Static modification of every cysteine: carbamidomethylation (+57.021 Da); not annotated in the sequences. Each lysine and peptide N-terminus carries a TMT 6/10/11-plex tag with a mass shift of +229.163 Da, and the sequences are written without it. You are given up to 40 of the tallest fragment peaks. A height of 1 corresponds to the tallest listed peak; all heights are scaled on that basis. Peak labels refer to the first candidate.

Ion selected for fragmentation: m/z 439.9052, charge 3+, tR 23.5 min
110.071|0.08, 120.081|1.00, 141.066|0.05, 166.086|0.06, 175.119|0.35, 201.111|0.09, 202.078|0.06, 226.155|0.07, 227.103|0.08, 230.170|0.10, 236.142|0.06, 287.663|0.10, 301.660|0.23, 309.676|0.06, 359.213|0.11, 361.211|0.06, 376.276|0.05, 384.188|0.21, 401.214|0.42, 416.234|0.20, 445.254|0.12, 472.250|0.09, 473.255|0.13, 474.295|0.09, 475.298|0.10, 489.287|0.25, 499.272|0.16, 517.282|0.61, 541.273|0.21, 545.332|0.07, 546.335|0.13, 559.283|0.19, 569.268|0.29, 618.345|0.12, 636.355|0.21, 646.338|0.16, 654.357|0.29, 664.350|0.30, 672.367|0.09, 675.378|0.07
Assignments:
120.081  imm(F)
141.066  S(-18.01)A internal
175.119  y(1)
201.111  y(3)++
227.103  PE internal
230.170  cleaved tag
359.213  b(1)
384.188  y(3)-NH3
401.214  y(3)
416.234  b(2)
472.250  y(4)
489.287  a(3)
499.272  b(3)-H2O
517.282  b(3)
541.273  y(5)
636.355  a(4)
646.338  b(4)-H2O
654.357  y(6)
664.350  b(4)
Candidates, best first:
* EGTFIS(-18.01)APER	0.80
Precursor neutral mass: 1316.694 Da

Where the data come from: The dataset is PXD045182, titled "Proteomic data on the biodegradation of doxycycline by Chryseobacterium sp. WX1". The analysed material came from Chryseobacterium sp. P567. Recorded for this sample: strain: WX1; material: cells; time: 24 h; medium: doxycycline degradation medium. Digestion protease: trypsin. How were the spectra acquired? On Orbitrap Exploris 480, using HCD.